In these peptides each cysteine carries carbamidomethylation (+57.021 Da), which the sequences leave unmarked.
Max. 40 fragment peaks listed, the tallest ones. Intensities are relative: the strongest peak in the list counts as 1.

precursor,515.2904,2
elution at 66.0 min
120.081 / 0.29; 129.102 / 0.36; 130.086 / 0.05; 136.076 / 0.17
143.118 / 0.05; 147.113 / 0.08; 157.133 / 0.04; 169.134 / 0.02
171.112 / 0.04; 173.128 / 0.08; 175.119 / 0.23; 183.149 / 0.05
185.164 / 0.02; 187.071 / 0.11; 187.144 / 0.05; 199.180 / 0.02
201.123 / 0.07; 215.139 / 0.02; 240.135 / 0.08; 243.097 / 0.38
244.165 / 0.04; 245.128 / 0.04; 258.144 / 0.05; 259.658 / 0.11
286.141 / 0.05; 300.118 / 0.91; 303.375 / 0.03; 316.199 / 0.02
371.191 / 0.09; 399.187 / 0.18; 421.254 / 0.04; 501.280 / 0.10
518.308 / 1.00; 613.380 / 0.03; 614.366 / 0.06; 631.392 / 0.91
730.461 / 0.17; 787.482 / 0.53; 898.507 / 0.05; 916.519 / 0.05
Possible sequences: {"[Acetyl]-AEGVLPFVR": "99%"}
Modifications: acetylation on the N-terminus; Intensity explained: 80%; Backbone bonds with an ion: 7 of 8; Protein: Protein flightless-1-like (FLII, A0A2B4SPM8); Residues: 2-10; Species: Stylophora pistillata; Measured neutral mass: 1028.566 Da; Order taken from the database: F7-V8
Identified fragments:
m/z 518.308: y(4)
m/z 631.392: y(5)
m/z 300.118: b(3)
m/z 787.482: y(7)
m/z 243.097: b(2)
m/z 120.081: immonium F
m/z 175.119: y(1)
m/z 399.187: b(4)
m/z 730.461: y(6)
m/z 187.071: int(EG)
m/z 259.658: y(4)^2
m/z 501.280: y(4)-NH3
m/z 371.191: a(4)
m/z 614.366: y(5)-NH3
m/z 898.507: y(8)-H2O
m/z 916.519: y(8)
m/z 286.141: int(EGV)
m/z 245.128: int(PF)
m/z 421.254: y(3)
m/z 316.199: y(5)^2

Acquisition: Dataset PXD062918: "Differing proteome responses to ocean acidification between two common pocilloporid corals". Sample source (organism): Stylophora pistillata. The sample: material: whole body tissue; treatment: seawater pCO2 ~940 ppm; time: 62 days; medium: seawater at 28 C; method: Q Exactive HF, label-free. The peptides come from proteins digested with trypsin. The fragments were produced by HCD.